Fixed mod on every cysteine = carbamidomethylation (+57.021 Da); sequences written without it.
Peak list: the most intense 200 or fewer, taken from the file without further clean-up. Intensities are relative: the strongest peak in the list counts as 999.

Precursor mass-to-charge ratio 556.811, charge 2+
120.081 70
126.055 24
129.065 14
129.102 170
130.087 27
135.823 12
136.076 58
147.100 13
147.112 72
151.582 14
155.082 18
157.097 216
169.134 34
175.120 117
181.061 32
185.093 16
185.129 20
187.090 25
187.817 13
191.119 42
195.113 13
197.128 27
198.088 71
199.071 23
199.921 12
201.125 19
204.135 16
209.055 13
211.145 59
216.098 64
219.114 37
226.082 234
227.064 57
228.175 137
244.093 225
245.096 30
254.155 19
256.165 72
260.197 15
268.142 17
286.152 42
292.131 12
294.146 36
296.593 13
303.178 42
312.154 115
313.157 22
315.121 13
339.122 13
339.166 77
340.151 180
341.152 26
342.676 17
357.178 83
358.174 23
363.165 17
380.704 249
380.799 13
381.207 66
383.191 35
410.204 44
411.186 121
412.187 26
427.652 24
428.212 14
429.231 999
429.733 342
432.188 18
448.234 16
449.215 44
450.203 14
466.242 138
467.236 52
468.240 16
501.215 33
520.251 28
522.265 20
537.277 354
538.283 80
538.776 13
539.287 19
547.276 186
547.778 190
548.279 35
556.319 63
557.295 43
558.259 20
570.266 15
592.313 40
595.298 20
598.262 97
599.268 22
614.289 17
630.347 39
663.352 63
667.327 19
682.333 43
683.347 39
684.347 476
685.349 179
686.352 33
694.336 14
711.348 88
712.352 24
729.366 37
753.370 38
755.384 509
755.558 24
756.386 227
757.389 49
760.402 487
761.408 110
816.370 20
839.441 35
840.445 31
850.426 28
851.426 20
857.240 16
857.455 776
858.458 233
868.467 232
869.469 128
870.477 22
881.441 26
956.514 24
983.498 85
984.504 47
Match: GVVPPASNMLK
Estimated probability: 99%
Modified residues: none | Formula: C49H85N13O14S | Calculated monoisotopic mass: 1111.6060 Da | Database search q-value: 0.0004 | Taxon: Equus caballus
Fragment annotation: 147.112 [y(1)]; 260.197 [y(2)]; 592.313 [y(5)]; 663.352 [y(6)]; 760.402 [y(7)]; 380.704 [y(7) 2+]; 857.455 [y(8)]; 429.231 [y(8) 2+]; 956.514 [y(9)]; 157.097 [b(2)]; 256.165 [b(3)]; 130.087 [y(1)-NH3]; 839.441 [y(8)-H2O]; 129.102 [a(2)]; 501.215 [int. PASNM]; 598.262 [int. PPASNM]; 381.207 [y(7) 2+ iso1]; 429.733 [y(8) 2+ iso1]; 599.268 [int. PPASNM iso1]; 761.408 [y(7) iso1]; 840.445 [y(8)-H2O iso1]; 858.458 [y(8) iso1]
Looks chimeric with: QDIAFAYQR, 2+, precursor 556.28. Ions: 175.120 [y(1)]; 244.093 [b(2)]; 303.178 [y(2)]; 357.178 [b(3)]; 428.212 [b(4)]; 466.242 [y(3)]; 537.277 [y(4)]; 684.347 [y(5)]; 755.384 [y(6)]; 868.467 [y(7)]; 983.498 [y(8)]

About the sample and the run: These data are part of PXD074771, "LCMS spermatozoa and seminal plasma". The sample was obtained from Equus caballus. The sample: material: spermatozoa (semen pellet). Digested with trypsin. The mass spectrometer used was Q Exactive HF, with HCD as the fragmentation method.